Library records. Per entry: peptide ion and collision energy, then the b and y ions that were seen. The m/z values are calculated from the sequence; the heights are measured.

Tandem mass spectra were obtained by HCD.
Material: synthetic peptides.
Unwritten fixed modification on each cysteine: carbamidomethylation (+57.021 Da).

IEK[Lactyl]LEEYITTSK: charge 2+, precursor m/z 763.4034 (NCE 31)
	147.113 29.4 <y1>
	234.145 19.2 <y2>
	243.134 43.3 <b2>
	335.193 23.8 <y3>
	436.240 79.5 <y4>
	443.250 91.7 <b3>
	549.324 10.9 <y5>
	556.334 12.8 <b4>
	685.377 3.1 <b5>
	706.861 6.3 <y11 2+>
	712.388 17.8 <y6>
	841.430 13.9 <y7>
	970.473 12.5 <y8>
	977.483 100.0 <b7>
	1083.557 12.3 <y9>
	1090.567 40.5 <b8>

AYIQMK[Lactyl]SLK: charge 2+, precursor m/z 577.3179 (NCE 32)
	147.113 78.9 <y1>
	235.108 100.0 <b2>
	260.197 13.3 <y2>
	347.229 27.8 <y3>
	348.192 19.6 <b3>
	404.207 3.7 <b6 2+>
	460.268 2.3 <y7 2+>
	476.250 2.5 <b4>
	547.345 13.6 <y4>
	678.385 59.8 <y5>
	806.444 58.7 <y6>
	919.528 30.2 <y7>
	1082.591 2.8 <y8>

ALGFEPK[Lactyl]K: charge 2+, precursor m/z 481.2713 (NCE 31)
	147.113 14.7 <y1>
	185.128 47.2 <b2>
	242.150 19.6 <b3>
	347.229 8.8 <y2>
	360.700 1.9 <y5 2+>
	389.211 5.3 <y6 2+>
	389.218 5.3 <b4>
	444.282 100.0 <y3>
	445.753 7.7 <y7 2+>
	518.261 1.4 <b5>
	573.324 14.0 <y4>
	720.393 11.7 <y5>
	777.414 99.5 <y6>
	815.430 0.8 <b7>
	890.498 4.2 <y7>

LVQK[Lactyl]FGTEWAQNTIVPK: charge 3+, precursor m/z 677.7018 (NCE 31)
	147.113 16.5 <y1>
	213.160 10.8 <b2>
	244.166 100.0 <y2>
	341.218 6.4 <b3>
	343.234 15.7 <y3>
	344.705 0.7 <b5 2+>
	400.237 1.6 <y7 2+>
	456.318 3.8 <y4>
	541.334 14.6 <b4>
	557.366 5.2 <y5>
	581.301 0.2 <b9 2+>
	593.317 2.8 <y10 2+>
	643.841 2.0 <y11 2+>
	671.409 7.8 <y6>
	672.351 5.7 <y12 2+>
	688.403 6.5 <b5>
	737.870 1.1 <b12 2+>
	745.424 5.3 <b6>
	788.394 5.6 <b13 2+>
	799.467 13.8 <y7>
	846.472 4.3 <b7>
	870.504 16.3 <y8>
	894.470 0.5 <b15 2+>
	975.515 8.3 <b8>
	1056.584 4.1 <y9>
	1161.594 0.3 <b9>
	1232.631 0.6 <b10>
	1286.674 1.0 <y11>
	1360.690 0.7 <b11>

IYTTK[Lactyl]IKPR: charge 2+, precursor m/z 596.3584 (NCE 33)
	175.119 9.4 <y1>
	272.172 28.7 <y2>
	277.155 18.2 <b2>
	357.237 5.1 <y5 2+>
	378.202 4.8 <b3>
	400.267 21.2 <y3>
	407.761 12.8 <y6 2+>
	458.285 34.7 <y7 2+>
	513.351 27.3 <y4>
	539.816 24.0 <y8 2+>
	713.467 21.3 <y5>
	814.515 29.0 <y6>
	915.562 100.0 <y7>
	1078.625 19.1 <y8>

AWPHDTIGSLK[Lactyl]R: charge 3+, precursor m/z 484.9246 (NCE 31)
	175.119 49.3 <y1>
	244.663 2.9 <y3 2+>
	258.124 44.5 <b2>
	288.179 18.2 <y4 2+>
	354.659 1.7 <b6 2+>
	375.235 19.0 <y2>
	481.269 1.0 <y8 2+>
	483.227 1.2 <b9 2+>
	488.319 13.7 <y3>
	492.235 14.5 <b4>
	549.799 33.3 <y9 2+>
	575.351 17.8 <y4>
	598.325 36.7 <y10 2+>
	632.373 100.0 <y5>
	691.365 5.8 <y11 2+>
	708.310 15.3 <b6>
	745.457 8.2 <y6>
	821.394 3.9 <b7>
	846.504 21.4 <y7>
	878.416 2.8 <b8>
	961.531 33.6 <y8>
	965.448 0.6 <b9>
	1098.590 1.4 <y9>